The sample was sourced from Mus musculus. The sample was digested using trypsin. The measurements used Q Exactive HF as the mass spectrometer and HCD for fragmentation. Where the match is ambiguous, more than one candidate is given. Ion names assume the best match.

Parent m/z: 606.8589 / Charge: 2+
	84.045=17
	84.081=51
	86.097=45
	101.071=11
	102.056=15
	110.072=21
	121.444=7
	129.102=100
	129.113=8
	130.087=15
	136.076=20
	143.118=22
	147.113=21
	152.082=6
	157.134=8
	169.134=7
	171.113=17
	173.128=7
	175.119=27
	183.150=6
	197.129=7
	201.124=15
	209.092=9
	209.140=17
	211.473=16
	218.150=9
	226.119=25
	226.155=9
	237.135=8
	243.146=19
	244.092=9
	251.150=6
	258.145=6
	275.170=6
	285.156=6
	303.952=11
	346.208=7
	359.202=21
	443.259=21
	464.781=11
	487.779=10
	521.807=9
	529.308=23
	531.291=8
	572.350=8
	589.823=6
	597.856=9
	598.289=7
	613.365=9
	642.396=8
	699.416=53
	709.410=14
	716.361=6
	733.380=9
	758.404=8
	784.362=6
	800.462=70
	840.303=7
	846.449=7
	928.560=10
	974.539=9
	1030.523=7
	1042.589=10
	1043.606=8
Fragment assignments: 175.12 y1, 359.20 y3, 529.31 y5, 642.40 y6, 699.42 y7, 800.46 y8, 928.56 y9, 464.78 y9^2+, 1042.59 y10, 521.81 y10^2+, 171.11 b2, 285.16 b3, 143.12 a2, 597.86 parent-H2O^2+, 443.26 internal-VNKT, 84.08 immonium K-NH3, 86.10 immonium L/I, 129.11 immonium R
Plausible peptides:
1. AVNKTGIGLPSR (99%)
Calculated monoisotopic mass: 1211.6986 Da
Matched intensity: 42%
Backbone bonds with an ion: 8 of 11
Stretches of unproven order: A1-V2, G8-L9, P10-S11